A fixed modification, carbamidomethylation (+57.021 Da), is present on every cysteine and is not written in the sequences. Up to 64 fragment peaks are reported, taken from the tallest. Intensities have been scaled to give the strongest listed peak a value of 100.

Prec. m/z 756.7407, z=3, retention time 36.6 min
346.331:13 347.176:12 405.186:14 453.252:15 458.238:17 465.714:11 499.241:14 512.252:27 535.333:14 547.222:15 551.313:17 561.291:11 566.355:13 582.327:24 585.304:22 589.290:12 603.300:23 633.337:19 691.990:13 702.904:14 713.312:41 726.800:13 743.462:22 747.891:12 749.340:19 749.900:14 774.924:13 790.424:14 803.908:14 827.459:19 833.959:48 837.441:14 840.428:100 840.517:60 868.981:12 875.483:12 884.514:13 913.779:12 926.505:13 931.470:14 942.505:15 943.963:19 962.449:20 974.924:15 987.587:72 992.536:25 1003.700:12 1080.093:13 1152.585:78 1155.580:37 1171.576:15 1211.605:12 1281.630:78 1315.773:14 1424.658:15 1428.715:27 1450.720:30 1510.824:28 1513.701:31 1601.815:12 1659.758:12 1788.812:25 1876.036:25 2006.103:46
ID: CTIQVTHLAQEFPEIIIQK (90%)
Calculated monoisotopic mass: 2267.1984 Da | Error: +0.8 ppm | Share of listed intensity explained: 30% | Organism: Homo sapiens
Peak annotations:
743.46: y6
840.52: y7
987.59: y8
833.96: y14^2+
1152.59: b10
1281.63: b11
1428.72: b12
774.92: y13-NH3^2+
1876.04: y16-H2O
347.18: a3
566.36: int(PEIII)

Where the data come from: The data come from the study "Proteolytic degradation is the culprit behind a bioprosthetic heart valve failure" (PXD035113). Sample source (organism): Homo sapiens. The digesting enzyme was trypsin. Instrument | maXis.